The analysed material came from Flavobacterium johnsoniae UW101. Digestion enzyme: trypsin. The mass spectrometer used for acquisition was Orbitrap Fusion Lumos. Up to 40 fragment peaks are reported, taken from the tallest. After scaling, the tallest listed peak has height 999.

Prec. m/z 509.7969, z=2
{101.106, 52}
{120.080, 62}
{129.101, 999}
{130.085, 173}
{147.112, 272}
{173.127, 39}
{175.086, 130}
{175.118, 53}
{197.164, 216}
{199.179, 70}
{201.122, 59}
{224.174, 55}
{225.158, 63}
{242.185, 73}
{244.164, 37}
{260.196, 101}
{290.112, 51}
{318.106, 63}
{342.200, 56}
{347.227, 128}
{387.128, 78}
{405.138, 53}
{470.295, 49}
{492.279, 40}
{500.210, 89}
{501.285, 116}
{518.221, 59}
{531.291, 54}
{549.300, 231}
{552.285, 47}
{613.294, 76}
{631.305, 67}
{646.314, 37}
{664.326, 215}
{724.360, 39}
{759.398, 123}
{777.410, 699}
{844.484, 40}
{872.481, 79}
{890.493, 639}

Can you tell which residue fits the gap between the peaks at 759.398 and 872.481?
gap=113.083; residue=leucine or isoleucine (L/I); residue mass=113.084

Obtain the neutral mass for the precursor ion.
Computed: 1017.579 Da. Method: (m/z − 1.00728) × 2.

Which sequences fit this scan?
KLLDW[+15.9949]SLK - highly likely

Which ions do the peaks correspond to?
{"a(1)+": 101.106, "y(1)-H2O+": 129.101, "y(1)-NH3+": 130.085, "y(1)+": 147.112, "internal-SL-CO": 173.127, "internal-SL": 201.122, "b(2)-H2O+": 224.174, "b(2)-NH3+": 225.158, "b(2)+": 242.185, "y(2)+": 260.196, "internal-W[+15.9949]S": 290.112, "internal-DW[+15.9949]": 318.106, "internal-LLD": 342.200, "y(3)+": 347.227, "internal-DW[+15.9949]S-H2O": 387.128, "internal-DW[+15.9949]S": 405.138, "b(4)+": 470.295, "parent-NH3++": 501.285, "internal-LDW[+15.9949]S": 518.221, "y(4)-H2O+": 531.291, "y(4)+": 549.300, "y(5)-H2O+": 646.314, "y(5)+": 664.326, "b(6)+": 759.398, "y(6)+": 777.410, "a(7)+": 844.484, "b(7)+": 872.481, "y(7)+": 890.493}

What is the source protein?
Histidine ammonia-lyase (Fjoh_1109, A5FKY3), residues 210 to 217.

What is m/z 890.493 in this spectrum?
The peak at m/z 890.493 belongs to y(7)+, i.e. the last 7 residues (LLDWSLK), charge 1+.